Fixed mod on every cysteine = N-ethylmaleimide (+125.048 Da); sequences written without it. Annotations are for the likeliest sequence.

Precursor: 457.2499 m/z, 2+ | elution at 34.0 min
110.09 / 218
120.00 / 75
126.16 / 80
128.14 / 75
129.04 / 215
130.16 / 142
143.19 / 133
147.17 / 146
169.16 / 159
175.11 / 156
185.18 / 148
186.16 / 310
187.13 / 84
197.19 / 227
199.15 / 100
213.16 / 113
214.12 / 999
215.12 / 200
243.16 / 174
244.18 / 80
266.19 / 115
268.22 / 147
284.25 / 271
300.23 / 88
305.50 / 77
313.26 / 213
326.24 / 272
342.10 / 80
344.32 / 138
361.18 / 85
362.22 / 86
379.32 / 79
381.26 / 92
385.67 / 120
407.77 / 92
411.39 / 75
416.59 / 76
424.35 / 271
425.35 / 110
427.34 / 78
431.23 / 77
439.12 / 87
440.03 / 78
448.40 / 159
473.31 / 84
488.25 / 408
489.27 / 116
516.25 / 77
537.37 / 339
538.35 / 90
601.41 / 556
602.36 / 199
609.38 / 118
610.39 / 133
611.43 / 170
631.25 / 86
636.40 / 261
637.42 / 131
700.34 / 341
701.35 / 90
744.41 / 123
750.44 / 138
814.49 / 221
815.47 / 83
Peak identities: [(175.11, "y_1+"), (814.49, "y_6+"), (407.77, "y_6++"), (213.16, "b_2+"), (342.10, "b_3+"), (185.18, "a_2+"), (448.40, "precursor-H2O++"), (110.09, "H immonium"), (815.47, "y_6+ isotope")]
Rank 1: VIEM[Oxidation]LHR 0.90
Formula: C39H68N12O11S
Theoretical neutral mass: 912.4851 Da
Bonds covered: 4 of 6
Protein: Nuclear pore complex protein Nup98-Nup96 (Nup98, Q6PFD9)
Organism: Mus musculus
Observed mass: 912.485 Da
Residues whose order the peaks leave open: M4-H6

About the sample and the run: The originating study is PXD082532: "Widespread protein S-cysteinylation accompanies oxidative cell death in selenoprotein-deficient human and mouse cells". The study's record names Homo sapiens and Mus musculus. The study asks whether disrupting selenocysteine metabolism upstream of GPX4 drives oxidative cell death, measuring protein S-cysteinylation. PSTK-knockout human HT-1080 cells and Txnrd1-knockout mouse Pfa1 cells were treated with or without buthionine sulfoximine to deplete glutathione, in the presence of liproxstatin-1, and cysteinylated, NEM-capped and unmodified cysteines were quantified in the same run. Digested with trypsin. Instrument: Orbitrap Fusion Lumos, HCD. The fragment scans are low resolution (about ±0.5 m/z).